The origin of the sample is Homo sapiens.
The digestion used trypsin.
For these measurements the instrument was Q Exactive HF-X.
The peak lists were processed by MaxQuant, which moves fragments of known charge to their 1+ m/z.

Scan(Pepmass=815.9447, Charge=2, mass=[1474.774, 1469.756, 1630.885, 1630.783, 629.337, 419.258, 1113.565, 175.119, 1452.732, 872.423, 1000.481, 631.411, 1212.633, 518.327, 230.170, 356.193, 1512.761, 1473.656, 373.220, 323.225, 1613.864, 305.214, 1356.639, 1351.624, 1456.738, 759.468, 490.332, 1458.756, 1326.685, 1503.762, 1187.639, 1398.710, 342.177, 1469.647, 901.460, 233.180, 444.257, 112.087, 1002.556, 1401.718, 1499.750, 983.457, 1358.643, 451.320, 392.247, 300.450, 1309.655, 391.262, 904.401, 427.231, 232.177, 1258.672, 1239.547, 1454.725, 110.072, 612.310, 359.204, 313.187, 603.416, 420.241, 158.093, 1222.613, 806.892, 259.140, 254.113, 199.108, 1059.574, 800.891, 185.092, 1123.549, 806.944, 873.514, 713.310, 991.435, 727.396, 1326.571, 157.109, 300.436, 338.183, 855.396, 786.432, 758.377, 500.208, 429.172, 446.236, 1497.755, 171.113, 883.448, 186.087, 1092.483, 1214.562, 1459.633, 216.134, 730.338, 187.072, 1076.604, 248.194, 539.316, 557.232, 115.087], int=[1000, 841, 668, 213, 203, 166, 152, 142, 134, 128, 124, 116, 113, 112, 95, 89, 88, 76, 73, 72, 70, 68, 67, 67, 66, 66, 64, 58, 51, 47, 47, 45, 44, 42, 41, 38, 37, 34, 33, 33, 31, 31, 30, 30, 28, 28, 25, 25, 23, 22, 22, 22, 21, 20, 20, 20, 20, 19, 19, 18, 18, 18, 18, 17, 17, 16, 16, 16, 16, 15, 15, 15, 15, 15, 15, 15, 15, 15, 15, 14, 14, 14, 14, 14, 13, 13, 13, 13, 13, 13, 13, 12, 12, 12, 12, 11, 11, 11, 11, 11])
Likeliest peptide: [+304.2071]-NVLQGGEGQAPTR, 0.99
Theoretical neutral mass: 1629.8759 Da; Error: -0.7 ppm; Explained intensity: 40%; Backbone bonds with an ion: 10 of 12; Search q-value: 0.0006; Measured neutral mass: 1629.875 Da; Cleavage: one end was not made by the enzyme; Order not fixed by the main ion series: P11-T12
Peak annotations: y1 (175.119), y3 (373.220), y4 (444.257), y6 (629.337), y7 (758.377), y9 (872.423), y10 (1000.481), y11 (1113.565), y12 (1212.633), b1 (419.258), b2 (518.327), b3 (631.411), b4 (759.468), b6 (873.514), b7 (1002.556), b8 (1059.574), b9 (1187.639), b10 (1258.672), y1-18 (157.109), y1-17 (158.093), y2-17 (259.140), y3-17 (356.193), y4-17 (427.231), y6-17 (612.310), y9-17 (855.396), y10-17 (983.457), a1 (391.262), a2 (490.332), a3 (603.416), prec-18^2 (806.944), prec (1630.885), immonium R-17 (112.087), intact tag (305.214)